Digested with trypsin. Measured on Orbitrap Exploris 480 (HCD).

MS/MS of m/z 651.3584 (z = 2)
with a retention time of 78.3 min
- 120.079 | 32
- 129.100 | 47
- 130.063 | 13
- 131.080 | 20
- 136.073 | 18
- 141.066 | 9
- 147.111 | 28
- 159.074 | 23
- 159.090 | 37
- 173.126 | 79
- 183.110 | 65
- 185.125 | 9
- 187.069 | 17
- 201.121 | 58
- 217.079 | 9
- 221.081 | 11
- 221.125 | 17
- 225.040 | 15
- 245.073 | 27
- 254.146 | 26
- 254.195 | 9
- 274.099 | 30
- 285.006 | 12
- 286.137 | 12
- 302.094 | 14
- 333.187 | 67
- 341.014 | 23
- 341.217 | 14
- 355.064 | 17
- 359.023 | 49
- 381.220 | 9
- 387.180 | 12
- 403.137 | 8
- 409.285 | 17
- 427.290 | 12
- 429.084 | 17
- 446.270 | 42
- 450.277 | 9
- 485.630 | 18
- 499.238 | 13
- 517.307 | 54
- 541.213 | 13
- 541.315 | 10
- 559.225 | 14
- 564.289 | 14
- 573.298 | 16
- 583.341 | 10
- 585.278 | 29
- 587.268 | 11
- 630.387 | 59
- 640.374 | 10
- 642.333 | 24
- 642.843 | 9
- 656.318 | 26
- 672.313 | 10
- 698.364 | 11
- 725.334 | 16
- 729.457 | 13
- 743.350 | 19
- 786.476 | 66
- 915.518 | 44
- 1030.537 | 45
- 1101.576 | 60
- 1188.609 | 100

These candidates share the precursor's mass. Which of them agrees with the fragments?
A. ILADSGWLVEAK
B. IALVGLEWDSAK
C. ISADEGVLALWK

Option C, ISADEGVLALWK.

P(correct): 0.99
Peak labels:
  147.111 y1
  333.187 y2
  446.270 y3
  517.307 y4
  630.387 y5
  729.457 y6
  786.476 y7
  915.518 y8
  1030.537 y9
  1101.576 y10
  1188.609 y11
  201.121 b2
  387.180 b4
  672.313 b7
  129.100 y1-H2O
  183.110 b2-H2O
  254.146 b3-H2O
  173.126 a2
  642.843 precursor-NH3++
  131.080 internal SA-CO
  141.066 internal SA-H2O
  159.074 internal SA
  185.125 internal LA
  187.069 internal AD
  217.079 internal DE-CO
  245.073 internal DE
  274.099 internal SAD
  286.137 internal EGV
  302.094 internal DEG
  159.090 imm W